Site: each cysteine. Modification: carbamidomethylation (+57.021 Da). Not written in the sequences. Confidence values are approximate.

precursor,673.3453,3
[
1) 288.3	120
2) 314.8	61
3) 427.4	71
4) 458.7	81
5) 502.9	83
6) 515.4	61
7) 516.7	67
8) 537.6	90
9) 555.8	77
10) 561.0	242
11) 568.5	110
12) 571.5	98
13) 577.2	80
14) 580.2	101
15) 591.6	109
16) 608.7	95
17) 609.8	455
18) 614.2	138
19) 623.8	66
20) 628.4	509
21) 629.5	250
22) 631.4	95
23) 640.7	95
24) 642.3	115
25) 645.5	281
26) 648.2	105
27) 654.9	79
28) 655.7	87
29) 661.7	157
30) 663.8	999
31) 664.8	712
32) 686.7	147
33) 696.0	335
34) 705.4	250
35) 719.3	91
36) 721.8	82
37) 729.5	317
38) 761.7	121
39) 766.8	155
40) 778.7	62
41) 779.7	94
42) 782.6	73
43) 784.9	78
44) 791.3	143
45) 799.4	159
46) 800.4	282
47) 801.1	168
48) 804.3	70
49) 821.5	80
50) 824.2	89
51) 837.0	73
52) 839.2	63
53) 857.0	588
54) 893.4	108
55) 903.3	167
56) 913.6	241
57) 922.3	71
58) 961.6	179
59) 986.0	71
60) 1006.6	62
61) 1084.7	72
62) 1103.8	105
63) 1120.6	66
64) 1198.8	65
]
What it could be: {"GFKSDIEIAQEATPQDIR": 0.90}
Calculated mass: 2017.0116 Da
Error: +1.2 ppm
Matched intensity: 36%
Bond coverage: 5 of 17
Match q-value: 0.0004
Annotation: 288.3 -> y2, 314.8 -> y5²⁺, 609.8 -> b11²⁺, 628.4 -> y5, 629.5 -> y5 M+1, 631.4 -> b6-NH3, 645.5 -> b12²⁺, 696.0 -> b13²⁺, 729.5 -> y6, 782.6 -> y7-H2O, 800.4 -> y7, 857.0 -> b16-H2O²⁺, 913.6 -> b17-H2O²⁺, 961.6 -> b9

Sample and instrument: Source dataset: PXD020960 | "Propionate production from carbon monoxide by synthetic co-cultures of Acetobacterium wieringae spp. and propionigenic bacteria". Organisms in this study: Acetobacterium wieringae and Anaerotignum neopropionicum DSM 3847. The study asks how a synthetic co-culture of the carboxydotrophic acetogen Acetobacterium wieringae strain JM and the propionigenic Anaerotignum neopropionicum converts carbon monoxide into propionate. Co-cultures grown on CO with acetate were sampled for proteomics at the acetogenic phase (day 4) and at later propionigenic phases (days 11 and 15); gel lanes were cut into slices and measured separately. Protein cleavage by trypsin. The fragmentation method was CID, and the measurements were made on LTQ Orbitrap. MS2 resolution: low (0.5 m/z tolerance).